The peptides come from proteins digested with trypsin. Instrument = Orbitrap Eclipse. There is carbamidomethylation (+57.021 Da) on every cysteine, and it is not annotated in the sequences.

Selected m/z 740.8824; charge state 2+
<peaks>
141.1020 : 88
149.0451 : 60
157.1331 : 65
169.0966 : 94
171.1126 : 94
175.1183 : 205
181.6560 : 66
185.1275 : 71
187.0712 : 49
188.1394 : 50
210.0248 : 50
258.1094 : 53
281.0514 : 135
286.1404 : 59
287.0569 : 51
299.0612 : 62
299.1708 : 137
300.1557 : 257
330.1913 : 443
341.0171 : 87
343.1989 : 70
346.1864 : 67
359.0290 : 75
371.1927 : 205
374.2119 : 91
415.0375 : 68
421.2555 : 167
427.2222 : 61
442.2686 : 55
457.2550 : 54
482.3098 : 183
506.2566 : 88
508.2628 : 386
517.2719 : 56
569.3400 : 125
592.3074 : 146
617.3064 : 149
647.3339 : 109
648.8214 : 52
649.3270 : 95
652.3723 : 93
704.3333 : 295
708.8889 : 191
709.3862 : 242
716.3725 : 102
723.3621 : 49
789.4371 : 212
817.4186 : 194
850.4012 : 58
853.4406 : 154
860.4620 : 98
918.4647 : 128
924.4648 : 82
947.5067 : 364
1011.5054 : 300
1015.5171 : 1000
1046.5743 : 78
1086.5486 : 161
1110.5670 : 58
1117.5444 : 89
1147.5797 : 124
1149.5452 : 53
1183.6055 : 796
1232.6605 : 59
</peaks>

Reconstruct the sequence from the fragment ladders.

The precursor appears at m/z 740.8824 with charge 2+; its neutral mass is 1479.750 Da.

y ladder (C-terminus first), start = water + proton (19.018):
y1 175.1183: +156.1005 = R
y? 482.3098: +307.1915 = an unresolved gap
y? 569.3400: +87.0302 = S
y? 716.3725: +147.0325 = M(+15.99)
y? 853.4406: +137.0681 = H
y? 924.4648: +71.0242 = A
y? 1011.5054: +87.0406 = S
y? 1110.5670: +99.0616 = V
Interval from the last y ion to the full peptide (MH+): 370.19 = an unresolved gap

With a proton (1.007) as the starting point, the b ladder from the N-terminus reads:
b2 185.1275: +184.1202 = possibly A + L/I
b3 300.1557: +115.0282 = D
b4 371.1927: +71.0370 = A

These singly charged ions give only part of the sequence: <gap 184.1202>DAVSAHM[+15.9949]S<gap 307.1915>R.

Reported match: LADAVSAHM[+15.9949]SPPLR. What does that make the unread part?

184.1202: LA, 184.121 by calculation
307.1915: PPL, 307.190 by calculation
Total: 1479.750 Da calculated, 1479.750 Da from the precursor.

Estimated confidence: 0.99
Interpreted peaks: 157.1331 [a2], 175.1183 [y1], 185.1275 [b2], 258.1094 [int. ADA], 286.1404 [int. DAV], 300.1557 [b3], 343.1989 [a4], 371.1927 [b4], 427.2222 [y7 2+], 482.3098 [y4], 506.2566 [y9 2+], 569.3400 [y5], 648.8214 [y12 2+], 716.3725 [y6], 789.4371 [y7-CH4SO], 853.4406 [y7], 924.4648 [y8], 947.5067 [y9-CH4SO], 1011.5054 [y9], 1046.5743 [y10-CH4SO], 1110.5670 [y10]
Likely interfering peptide: LGQPAPTLSGGEAQR (2+, m/z 741.39): 171.1126 [b2], 299.1708 [b3], 374.2119 [y3], 704.3333 [y7], 817.4186 [y8], 918.4647 [y9], 1015.5171 [y10], 1086.5486 [y11], 1183.6055 [y12]